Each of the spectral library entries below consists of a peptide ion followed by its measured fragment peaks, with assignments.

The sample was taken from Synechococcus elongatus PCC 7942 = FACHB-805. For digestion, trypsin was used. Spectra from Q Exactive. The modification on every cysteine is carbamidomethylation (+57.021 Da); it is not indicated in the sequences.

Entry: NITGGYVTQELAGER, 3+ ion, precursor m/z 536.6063
101.071	14	imm. Q
102.055	13	imm. E
110.071	10	?
116.071	6	?
119.082	9	?
120.081	27	?
129.066	8	internal-AG
129.102	8	?
136.076	60	imm. Y
141.102	12	?
143.118	8	?
155.118	22	?
157.133	25	internal-LA-CO
158.092	10	y1-NH3
159.076	17	internal-TG
171.113	7	?
175.119	47	y1
181.097	6	y3^2
183.113	19	internal-VT-H2O
183.149	6	?
185.128	19	internal-LA
187.071	6	internal-GE
193.097	7	?
199.107	8	?
200.139	100	a2
201.123	6	internal-VT
212.103	7	internal-TQ-H2O
215.139	5	internal-IT
216.098	18	internal-TGG
217.137	11	?
228.134	22	b2
230.113	15	internal-TQ
242.150	10	internal-LAG
243.134	6	internal-EL
258.108	11	internal-QE
278.113	10	internal-GGY
299.061	13	?
326.145	6	?
329.181	6	b3
344.156	9	y3-NH3
351.165	19	?
359.156	5	internal-TQE
361.182	32	y3
379.160	10	internal-TGGY
392.701	5	y7-H2O^2
415.193	7	y4-NH3
421.761	7	?
422.263	9	?
432.220	53	y4
501.315	7	?
545.304	39	y5
589.260	6	b6-NH3
606.287	8	b6
656.334	5	y6-H2O
674.346	38	y6
717.389	14	?
745.462	6	?
785.378	11	y7-NH3
802.404	21	y7
842.516	7	?
843.517	7	?
887.493	16	?
903.452	27	y8
1002.521	8	y9
Match confidence: almost certain

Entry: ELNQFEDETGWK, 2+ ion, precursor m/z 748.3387
101.071	13	imm. Q
102.055	27	a1
110.072	47	?
115.050	8	?
120.081	33	imm. F
129.066	11	?
129.102	25	y1-H2O
130.086	16	y1-NH3
132.077	33	?
133.061	8	?
136.076	24	?
141.066	9	?
147.076	5	?
147.113	38	y1
159.092	30	imm. W
170.117	6	?
173.128	5	?
175.119	14	?
181.061	6	?
197.128	78	?
198.087	6	?
201.123	15	?
209.055	7	?
215.139	100	a2
225.123	42	b2-H2O
226.082	27	?
227.066	6	internal-ED-H2O
228.134	8	internal-LN
231.112	13	?
232.140	6	?
236.041	15	?
243.109	33	internal-NQ
243.134	18	b2
244.092	9	?
244.109	6	internal-GW
245.077	10	internal-ED
294.144	5	?
327.145	8	internal-TGW-H2O
328.129	12	?
333.192	22	y2
339.166	44	b3-H2O
345.156	8	internal-TGW
356.192	22	internal-LNQ
357.176	8	b3
374.203	7	?
390.213	40	y3
447.851	5	?
467.225	11	b4-H2O
491.261	41	y4
552.245	6	?
602.294	11	y5-H2O
609.753	6	?
620.303	19	y5
735.330	29	y6
846.361	16	y7-H2O
864.372	45	y7
899.461	22	?
906.511	6	?
1011.440	53	y8
1121.485	6	y9-H2O
1122.478	11	y9-NH3
1123.467	5	?
1139.502	9	y9
1253.540	10	y10
Match confidence: almost certain

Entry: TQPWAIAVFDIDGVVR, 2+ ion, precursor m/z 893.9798
119.082	61	?
120.081	34	imm. F
125.071	29	?
159.092	29	imm. W
175.119	32	y1
230.113	42	b2
256.144	46	internal-PW-CO
284.125	18	?
284.139	79	internal-PW
355.176	100	internal-PWA
430.277	80	y4
447.587	31	?
658.385	29	y6
920.479	41	y8
1019.549	39	y9
1090.588	76	y10
1203.664	39	y11
1274.699	45	y12
Match confidence: almost certain

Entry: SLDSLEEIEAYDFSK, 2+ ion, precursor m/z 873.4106
102.055	6	imm. E
120.081	9	imm. F
128.107	3	?
129.102	7	y1-H2O
130.065	3	?
130.086	5	y1-NH3
136.076	11	imm. Y
147.113	10	y1
159.091	6	?
173.056	5	?
173.128	100	a2
175.071	3	internal-DS-CO
178.053	8	?
183.113	4	b2-H2O
197.128	3	?
201.087	4	internal-EA
201.123	47	b2
203.066	15	internal-DS
210.025	6	?
215.139	6	internal-LE-CO
216.134	5	y2-H2O
225.123	3	internal-LE-H2O
229.118	5	internal-LD
229.154	3	?
234.145	17	y2
235.107	7	internal-AY
241.191	6	?
243.134	14	internal-LE
259.092	8	internal-EE
269.185	5	?
270.144	5	?
279.097	4	internal-YD
298.139	16	b3-H2O
312.155	4	internal-SLE-H2O
314.171	4	internal-IEA
316.150	25	b3
326.171	3	?
330.166	3	internal-SLE
339.083	4	?
350.134	9	internal-AYD
354.165	8	internal-LEE-H2O
367.161	5	?
372.176	8	internal-LEE
374.145	3	?
381.213	19	y3
384.212	5	?
385.171	16	b4-H2O
403.182	9	b4
445.193	4	internal-DSLE
459.207	3	internal-SLEE
461.167	4	?
470.260	4	?
479.176	3	internal-EAYD
488.269	3	?
496.240	19	y4
498.254	3	b5-H2O
659.302	15	y5
730.340	16	y6
841.373	3	y7-H2O
859.382	16	y7
972.466	10	y8
1101.509	9	y9
1212.536	3	y10-H2O
1230.552	11	y10
Match confidence: almost certain

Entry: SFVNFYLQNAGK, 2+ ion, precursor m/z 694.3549
101.071	3	imm. Q
120.081	38	imm. F
129.102	8	y1-H2O
130.086	3	y1-NH3
136.076	12	imm. Y
143.118	5	?
144.081	2	?
147.113	5	y1
162.091	7	?
169.097	3	?
171.113	5	?
186.087	2	internal-NA
186.124	5	y2-H2O
187.071	3	?
197.092	2	?
204.134	9	y2
207.113	100	a2
214.119	13	internal-VN
217.097	3	b2-H2O
219.149	4	internal-FV-CO
226.082	2	?
234.124	8	internal-NF-CO
235.108	50	b2
242.150	5	internal-LQ
243.109	4	internal-QN
244.093	6	?
247.144	2	internal-FV
249.160	3	internal-YL-CO
262.118	8	internal-NF
275.171	9	y3
277.154	2	internal-YL
283.143	3	internal-FY-CO
311.139	5	internal-FY
314.146	3	internal-QNA
316.166	5	b3-H2O
329.181	3	?
331.140	2	?
334.176	4	b3
337.154	3	?
343.161	2	?
356.193	3	internal-LQN
361.187	5	internal-FVN
372.188	4	y4-NH3
389.214	17	y4
403.198	3	?
408.155	2	?
425.182	10	internal-NFY
427.230	2	internal-LQNA
429.254	2	?
431.192	2	b4-NH3
448.219	2	b4
479.228	3	?
499.261	4	?
500.245	10	y5-NH3
517.273	9	y5
538.265	2	internal-NFYL
590.293	2	?
630.356	15	y6
776.389	2	y7-NH3
793.420	15	y7
940.488	8	y8
1037.503	3	y9-NH3
1054.531	8	y9
1153.606	3	y10
Match confidence: almost certain

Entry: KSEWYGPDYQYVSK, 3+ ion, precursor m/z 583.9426
101.071	8	imm. Q
119.049	7	?
120.081	3	?
127.087	10	internal-GP-CO
129.102	28	y1-H2O
130.065	11	?
130.086	9	y1-NH3
136.076	100	imm. Y
141.102	5	?
147.113	14	y1
155.081	7	internal-GP
159.092	13	imm. W
181.097	5	?
185.092	7	internal-PD-CO
198.124	5	b2-H2O
199.108	5	b2-NH3
213.087	20	internal-PD
216.134	11	b2
217.082	3	internal-SE
227.102	5	?
234.145	37	y2
235.144	7	?
247.144	4	?
248.107	22	?
251.102	4	internal-DY-CO
260.107	7	?
264.134	4	internal-YQ-CO
270.108	12	internal-GPD
279.097	3	internal-DY
292.129	16	internal-YQ
309.155	3	?
316.129	4	internal-EW
322.155	3	?
325.151	4	?
333.213	11	y3
333.665	18	?
345.177	4	b3
362.204	3	?
376.149	4	internal-PDY
391.196	4	internal-QYV
402.197	3	?
403.161	6	internal-SEW
407.154	6	internal-DYQ
419.225	6	?
455.192	6	internal-YQY
496.276	17	y4
500.242	6	y8^2
503.261	4	a4
504.208	4	internal-PDYQ
513.245	3	b4-H2O
531.256	8	b4
570.219	4	internal-DYQY
607.307	5	y5-NH3
624.335	7	y5
666.322	4	a5
667.270	4	internal-PDYQY
694.319	5	b5
751.340	7	b6
787.398	9	y6
829.439	3	?
902.424	12	y7
963.418	7	b8
999.475	5	y8
1056.499	4	y9
Match confidence: almost certain